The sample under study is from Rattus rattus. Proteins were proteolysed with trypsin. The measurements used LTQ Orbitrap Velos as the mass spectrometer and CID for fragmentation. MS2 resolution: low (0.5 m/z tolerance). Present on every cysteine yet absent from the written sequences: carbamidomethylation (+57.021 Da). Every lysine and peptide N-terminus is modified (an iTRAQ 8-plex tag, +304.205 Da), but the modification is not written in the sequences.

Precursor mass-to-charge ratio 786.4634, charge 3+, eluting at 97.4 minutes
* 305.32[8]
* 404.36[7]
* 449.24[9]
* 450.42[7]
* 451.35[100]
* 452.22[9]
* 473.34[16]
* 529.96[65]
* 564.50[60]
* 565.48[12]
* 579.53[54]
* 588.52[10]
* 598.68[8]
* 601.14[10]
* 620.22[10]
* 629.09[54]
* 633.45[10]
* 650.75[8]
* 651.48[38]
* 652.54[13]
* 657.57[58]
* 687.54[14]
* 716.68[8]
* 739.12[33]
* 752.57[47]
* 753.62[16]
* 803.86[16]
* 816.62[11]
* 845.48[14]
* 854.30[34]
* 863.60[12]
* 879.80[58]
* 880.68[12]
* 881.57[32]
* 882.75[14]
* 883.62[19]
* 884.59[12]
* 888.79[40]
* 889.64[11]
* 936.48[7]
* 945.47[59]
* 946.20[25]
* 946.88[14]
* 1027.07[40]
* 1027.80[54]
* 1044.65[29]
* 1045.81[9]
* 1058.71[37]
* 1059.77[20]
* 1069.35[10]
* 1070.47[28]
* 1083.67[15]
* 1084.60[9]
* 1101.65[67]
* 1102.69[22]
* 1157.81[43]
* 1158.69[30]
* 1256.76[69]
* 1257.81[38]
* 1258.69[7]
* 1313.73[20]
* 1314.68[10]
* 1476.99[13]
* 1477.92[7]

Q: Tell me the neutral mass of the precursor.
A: The m/z less the proton mass (1.00728), all multiplied by 3, is 2356.368 Da.

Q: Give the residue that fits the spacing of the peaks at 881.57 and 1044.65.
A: The step is 163.08; tyrosine (Y) has residue mass 163.06 and matches it.

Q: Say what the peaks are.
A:
451.35 y1 +K
564.50 y2 +L
651.48 y3 +S
752.57 y4 +T
881.57 y5 +E
1044.65 y6 +Y
1101.65 y7 +G
601.14 y8^2+ +V
650.75 y9^2+ +V
404.36 b1 +V
588.52 b3 +AI
687.54 b4 +V
816.62 b5 +E
473.34 b6^2+ +E
1058.71 b7 +L
1157.81 b8 +V
579.53 b8^2+
1256.76 b9 +V
629.09 b9^2+
1313.73 b10 +G
657.57 b10^2+
1476.99 b11 +Y
739.12 b11^2+
803.86 b12^2+ +E
854.30 b13^2+ +T
633.45 y3-H2O
863.60 y5-H2O
1083.67 y7-H2O
620.22 b9-H2O^2+
888.79 b14-H2O^2+
945.47 b6 or b15-H2O^2+
452.22 y1 M+1
565.48 y2 M+1
652.54 y3 M+1
753.62 y4 M+1
882.75 y5 M+1
1045.81 y6 M+1
1059.77 b7 M+1
1102.69 y7 M+1
1158.69 b8 M+1
1257.81 b9 M+1
1314.68 b10 M+1
1477.92 b11 M+1

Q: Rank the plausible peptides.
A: VAIVEELVVGYETSLK (99%)

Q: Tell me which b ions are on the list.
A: b1, b3, b4, b5, b6, b7, b8, b9, b10, b11, b12 and b13.

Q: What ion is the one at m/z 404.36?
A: m/z 404.36 is assigned as b1, that is, the first residue (V), charge 1+.

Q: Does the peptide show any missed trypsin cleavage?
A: It has none.

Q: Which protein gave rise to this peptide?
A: N(alpha)-acetyltransferase 15, NatA auxiliary subunit (Naa15, D3ZD89, Rattus norvegicus), residues 339 to 354.